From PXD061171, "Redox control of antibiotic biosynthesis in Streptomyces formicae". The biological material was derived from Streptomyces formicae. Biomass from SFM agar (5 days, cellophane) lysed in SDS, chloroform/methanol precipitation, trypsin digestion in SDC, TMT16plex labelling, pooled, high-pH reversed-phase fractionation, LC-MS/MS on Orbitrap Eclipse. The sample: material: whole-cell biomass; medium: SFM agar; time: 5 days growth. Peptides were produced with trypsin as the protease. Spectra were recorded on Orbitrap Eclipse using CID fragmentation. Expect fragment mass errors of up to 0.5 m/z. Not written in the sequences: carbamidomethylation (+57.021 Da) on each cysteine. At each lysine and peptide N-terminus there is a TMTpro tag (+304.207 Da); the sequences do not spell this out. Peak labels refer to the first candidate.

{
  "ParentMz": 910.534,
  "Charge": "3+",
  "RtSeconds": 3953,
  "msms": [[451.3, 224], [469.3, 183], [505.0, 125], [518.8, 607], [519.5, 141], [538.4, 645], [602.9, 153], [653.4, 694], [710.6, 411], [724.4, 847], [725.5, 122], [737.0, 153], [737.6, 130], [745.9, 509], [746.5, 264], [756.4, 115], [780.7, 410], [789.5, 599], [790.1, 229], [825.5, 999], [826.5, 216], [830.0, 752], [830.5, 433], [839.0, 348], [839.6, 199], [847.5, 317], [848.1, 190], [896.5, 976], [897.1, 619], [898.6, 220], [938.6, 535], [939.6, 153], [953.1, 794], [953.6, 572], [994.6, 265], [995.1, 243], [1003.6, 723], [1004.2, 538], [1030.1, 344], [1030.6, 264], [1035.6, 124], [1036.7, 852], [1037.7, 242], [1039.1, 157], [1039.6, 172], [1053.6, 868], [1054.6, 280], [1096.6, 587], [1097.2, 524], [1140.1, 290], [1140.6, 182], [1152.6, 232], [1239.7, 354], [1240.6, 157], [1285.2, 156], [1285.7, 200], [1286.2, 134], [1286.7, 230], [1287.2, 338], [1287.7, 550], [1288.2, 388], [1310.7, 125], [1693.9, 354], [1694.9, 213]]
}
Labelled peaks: 451.3 [y1], 469.3 [b3++], 518.8 [b4++], 538.4 [y2], 602.9 [b6++], 653.4 [y3], 710.6 [b9++], 724.4 [y4], 725.5 [y4 13C], 737.0 [b10-H2O++], 737.6 [b1], 745.9 [b10++], 780.7 [b11-H2O++], 789.5 [b11++], 825.5 [y5], 826.5 [y5 13C], 830.0 [b12-H2O++], 839.0 [b12++], 847.5 [y15++], 896.5 [b13++], 897.1 [y16++], 938.6 [y6], 939.6 [y6 13C], 953.1 [b14++], 994.6 [b15-H2O++], 1003.6 [b15++], 1030.1 [b16-H2O++], 1035.6 [y7-H2O], 1036.7 [b4], 1037.7 [b4 13C], 1039.6 [b16++], 1053.6 [y7], 1054.6 [y7 13C], 1096.6 [b17++], 1140.1 [b18++], 1152.6 [y8], 1239.7 [y9], 1240.6 [y9 13C], 1310.7 [y10], 1693.9 [y15], 1694.9 [y15 13C]
Interpretation: KVTVPAGGTASVDLTADSK [very high, 99%]
PTMs: only the fixed ones
Molecular formula: C101[13C]21H208N24[15N]6O38
Calculated monoisotopic mass: 2728.5792 Da
Matched intensity: 73%
Cleavages seen: 14 of 18
Protein: Peptidase S8/S53 domain-containing protein (KY5_5080, A0A291QEW0)
Residues: 569-587
Observed mass: 2728.580 Da
Residues whose order the peaks leave open: V2-T3, P5-A6, G7-T9